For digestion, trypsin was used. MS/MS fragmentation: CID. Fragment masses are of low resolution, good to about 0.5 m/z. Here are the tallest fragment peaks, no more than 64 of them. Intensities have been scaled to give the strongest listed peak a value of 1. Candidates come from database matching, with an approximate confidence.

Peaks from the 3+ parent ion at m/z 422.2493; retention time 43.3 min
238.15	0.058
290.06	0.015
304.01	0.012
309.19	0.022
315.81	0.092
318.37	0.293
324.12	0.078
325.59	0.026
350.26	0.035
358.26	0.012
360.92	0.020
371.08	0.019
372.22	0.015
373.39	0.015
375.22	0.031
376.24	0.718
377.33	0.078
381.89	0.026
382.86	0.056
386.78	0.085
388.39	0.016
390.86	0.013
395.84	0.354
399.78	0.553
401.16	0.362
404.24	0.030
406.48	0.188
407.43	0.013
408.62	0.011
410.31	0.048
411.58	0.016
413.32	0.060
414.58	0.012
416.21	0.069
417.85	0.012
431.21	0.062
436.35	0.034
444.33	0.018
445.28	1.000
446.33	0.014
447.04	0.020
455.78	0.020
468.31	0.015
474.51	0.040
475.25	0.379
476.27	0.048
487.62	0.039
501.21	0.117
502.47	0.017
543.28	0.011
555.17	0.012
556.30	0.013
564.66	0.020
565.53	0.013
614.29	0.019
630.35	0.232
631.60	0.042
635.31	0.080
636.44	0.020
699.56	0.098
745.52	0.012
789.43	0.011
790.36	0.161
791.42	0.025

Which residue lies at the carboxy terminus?
Lysine, i.e. K.

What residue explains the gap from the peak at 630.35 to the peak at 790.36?
The separation is 160.01, consistent with cysteine (C) with carbamidomethylation at residue mass 160.03.

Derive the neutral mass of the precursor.
Applying (m/z − 1.00728) × 3 yields 1263.726 Da.

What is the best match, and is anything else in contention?
[+229.1629]-ATVEC[+57.0215]VK[+229.1629]
Probability correct: 90%
Runners-up: n/a

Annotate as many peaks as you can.
238.15 is y2++ | 315.81 is b4++ | 318.37 is y3++ | 376.24 is y1 | 377.33 is y1 iso1 | 382.86 is y4++ | 386.78 is b5-H2O++ | 395.84 is b5++ | 445.28 is b6++ | 475.25 is y2 | 476.27 is y2 iso1 | 501.21 is b3 | 630.35 is b4 | 635.31 is y3 | 636.44 is y3 iso1 | 790.36 is b5 | 791.42 is b5 iso1

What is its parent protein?
Cold shock domain-containing protein E1 (CSDE1, O75534, Homo sapiens), residues 676 to 682; the same sequence is also encoded elsewhere (other genes: 1).

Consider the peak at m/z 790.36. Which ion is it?
That's b5 at m/z 790.36, in other words the first 5 residues (ATVEC), charge 1+.

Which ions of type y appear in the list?
y1, y2, y3 and y4.

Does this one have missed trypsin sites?
Zero missed sites.